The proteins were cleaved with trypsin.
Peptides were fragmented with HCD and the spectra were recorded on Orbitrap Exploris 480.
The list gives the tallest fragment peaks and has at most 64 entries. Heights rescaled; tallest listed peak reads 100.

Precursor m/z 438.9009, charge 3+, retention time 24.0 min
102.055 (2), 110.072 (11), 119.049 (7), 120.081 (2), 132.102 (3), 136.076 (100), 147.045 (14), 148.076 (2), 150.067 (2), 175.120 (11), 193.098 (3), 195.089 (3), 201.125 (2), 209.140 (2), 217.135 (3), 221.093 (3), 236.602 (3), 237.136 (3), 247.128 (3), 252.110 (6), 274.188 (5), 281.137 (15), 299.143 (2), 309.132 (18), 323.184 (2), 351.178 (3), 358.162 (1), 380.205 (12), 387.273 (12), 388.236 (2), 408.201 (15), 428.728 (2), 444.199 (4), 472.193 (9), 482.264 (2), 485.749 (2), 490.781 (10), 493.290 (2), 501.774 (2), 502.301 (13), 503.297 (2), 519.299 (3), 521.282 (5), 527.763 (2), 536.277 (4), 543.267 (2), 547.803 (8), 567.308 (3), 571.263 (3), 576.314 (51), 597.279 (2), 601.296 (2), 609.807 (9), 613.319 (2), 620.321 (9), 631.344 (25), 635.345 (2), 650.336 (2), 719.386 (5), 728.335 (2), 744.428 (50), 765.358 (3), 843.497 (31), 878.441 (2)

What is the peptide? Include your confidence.
1. YGGGHVIEDLVR (prob. 99%)

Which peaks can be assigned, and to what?
imm Y = 136.076, y11^2 = 576.314, y6 = 744.428, y7 = 843.497, y5 = 631.344, GGGH internal = 309.132, y4 = 502.301, y3 = 387.273, y1 = 175.120, imm H = 110.072, y8^2 = 490.781, b5 = 472.193, y10^2 = 547.803, GGH internal = 252.110, y2 = 274.188, a5 = 444.199, b6 = 571.263, GGHV internal = 351.178, HV internal = 237.136, b5^2 = 236.602, a2 = 193.098, b2 = 221.093, GH internal = 195.089, y11-H2O^2 = 567.308, a6 = 543.267, y8-NH3^2 = 482.264, HV-CO internal = 209.140, imm E = 102.055, IED internal = 358.162

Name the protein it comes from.
Homocysteine biosynthesis enzyme sulfur-incorporation domain-containing protein (DVU_2938, Q727B7, Nitratidesulfovibrio vulgaris), residues 118 to 129.

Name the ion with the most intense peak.
Ion: imm Y. m/z: 136.076. Corresponds to the immonium ion of tyrosine.